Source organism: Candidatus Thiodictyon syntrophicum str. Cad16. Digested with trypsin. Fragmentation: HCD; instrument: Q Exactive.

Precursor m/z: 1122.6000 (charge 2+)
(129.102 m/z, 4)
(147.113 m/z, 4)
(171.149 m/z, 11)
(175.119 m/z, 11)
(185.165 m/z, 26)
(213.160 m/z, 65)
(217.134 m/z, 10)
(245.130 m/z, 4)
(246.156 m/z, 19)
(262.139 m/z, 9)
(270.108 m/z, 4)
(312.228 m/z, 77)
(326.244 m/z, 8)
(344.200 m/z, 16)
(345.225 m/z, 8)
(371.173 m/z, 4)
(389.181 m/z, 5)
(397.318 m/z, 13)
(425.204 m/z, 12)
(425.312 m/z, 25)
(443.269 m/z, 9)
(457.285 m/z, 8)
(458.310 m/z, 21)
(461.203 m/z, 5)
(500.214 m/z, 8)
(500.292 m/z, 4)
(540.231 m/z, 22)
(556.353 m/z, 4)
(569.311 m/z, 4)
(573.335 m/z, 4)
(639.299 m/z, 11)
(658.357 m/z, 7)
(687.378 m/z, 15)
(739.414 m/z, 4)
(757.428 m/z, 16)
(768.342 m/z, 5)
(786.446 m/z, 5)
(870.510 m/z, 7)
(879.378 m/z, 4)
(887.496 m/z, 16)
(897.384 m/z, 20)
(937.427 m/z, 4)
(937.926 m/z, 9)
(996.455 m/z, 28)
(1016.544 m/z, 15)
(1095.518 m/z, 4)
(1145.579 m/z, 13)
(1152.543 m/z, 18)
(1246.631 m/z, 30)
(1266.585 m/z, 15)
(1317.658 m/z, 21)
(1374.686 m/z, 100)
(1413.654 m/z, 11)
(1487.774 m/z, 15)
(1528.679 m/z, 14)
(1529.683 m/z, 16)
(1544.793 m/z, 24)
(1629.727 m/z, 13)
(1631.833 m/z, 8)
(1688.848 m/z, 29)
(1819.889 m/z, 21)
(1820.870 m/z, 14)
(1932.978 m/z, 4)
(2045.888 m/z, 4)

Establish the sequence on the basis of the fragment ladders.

The precursor ion (m/z 1122.6000, charge 2+) has a neutral mass of 2243.185 Da.

y series, C-terminal end first, starting from the mass of water plus a proton (19.018):
y1 175.119: +156.101 = R
y2 246.156: +71.037 = A
y3 345.225: +99.069 = V
y4 458.310: +113.085 = L/I
y5 573.335: +115.025 = D
y6 687.378: +114.043 = N
y7 786.446: +99.068 = V
y8 887.496: +101.050 = T
y9 1016.544: +129.048 = E
y10 1145.579: +129.035 = E
y11 1246.631: +101.052 = T
y12 1317.658: +71.027 = A
y13 1374.686: +57.028 = G
y14 1487.774: +113.088 = L/I
y15 1544.793: +57.019 = G
y16 1631.833: +87.040 = S
y17 1688.848: +57.015 = G
y18 1819.889: +131.041 = M
y19 1932.978: +113.089 = L/I
MH+ exceeds the last y ion by 311.21, corresponding to a gap (residues unknown)

Reading from the N-terminal end, the b series starts at a proton (1.007):
b2 213.160: +212.153 = possibly L/I + V (order not shown)
b3 312.228: +99.068 = V
b4 425.312: +113.084 = L/I
b5 556.353: +131.041 = M
b ion 757.428: +201.075 = possibly N + S (order not shown)
b ion 870.510: +113.082 = L/I

From these steps alone: (212.153 Da)VLMGSGLGATEETVNDLVAR. Read L as L or I.

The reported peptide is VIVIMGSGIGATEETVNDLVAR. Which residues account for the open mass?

212.153 = VI (calculated 212.152)
The peptide's calculated mass is 2243.183 Da.

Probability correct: 99%
Interpreted peaks:
175.119 → y1
246.156 → y2
345.225 → y3
458.310 → y4
573.335 → y5
687.378 → y6
786.446 → y7
887.496 → y8
1016.544 → y9
1145.579 → y10
1246.631 → y11
1317.658 → y12
1374.686 → y13
1487.774 → y14
1544.793 → y15
1631.833 → y16
1688.848 → y17
1819.889 → y18
1932.978 → y19
213.160 → b2
312.228 → b3
425.312 → b4
556.353 → b5
757.428 → b8
870.510 → b9
739.414 → b8-H2O
185.165 → a2
397.318 → a4
245.130 → int(IM)
326.244 → int(IVI)
344.200 → int(VIM)
457.285 → int(IVIM)